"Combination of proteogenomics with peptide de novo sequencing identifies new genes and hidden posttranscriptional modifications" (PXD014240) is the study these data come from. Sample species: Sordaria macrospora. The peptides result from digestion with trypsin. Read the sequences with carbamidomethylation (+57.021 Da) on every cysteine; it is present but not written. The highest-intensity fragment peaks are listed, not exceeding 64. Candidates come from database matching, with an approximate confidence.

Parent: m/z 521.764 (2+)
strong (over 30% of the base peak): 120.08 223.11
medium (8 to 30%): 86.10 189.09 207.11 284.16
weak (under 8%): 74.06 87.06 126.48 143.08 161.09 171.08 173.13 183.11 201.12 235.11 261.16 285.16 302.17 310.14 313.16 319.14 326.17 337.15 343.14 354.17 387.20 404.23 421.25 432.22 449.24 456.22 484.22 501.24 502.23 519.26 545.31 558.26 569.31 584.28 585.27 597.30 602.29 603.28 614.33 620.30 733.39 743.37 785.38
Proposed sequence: TSLFGNLSFG
Confidence: secure
Runners-up: nothing close
Formula: C48H71N11O15; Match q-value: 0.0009; Source protein: PH domain-containing protein (SMACR_00211, A0A8S9A1B3); Protein positions: 339-348; Neutral mass: 1041.513 Da; Specificity: one end was not made by the enzyme
Peak identities:
223.11,y2 +FG
310.14,y3 +S
189.09,b2 +TS
302.17,b3 +L
449.24,b4 +F
620.30,b6 +GN
733.39,b7 +L
519.26,y5-H2O
171.08,b2-H2O
284.16,b3-H2O
602.29,b6-H2O
603.28,b6-NH3
74.06,a1
161.09,a2
421.25,a4
173.13,internal SL-CO
183.11,internal SL-H2O
201.12,internal SL
207.11,internal SF-CO
235.11,internal SF
261.16,internal LF
285.16,internal GNL
319.14,internal FGN
432.22,internal LFGN
86.10,imm L/I
87.06,imm N
120.08,imm F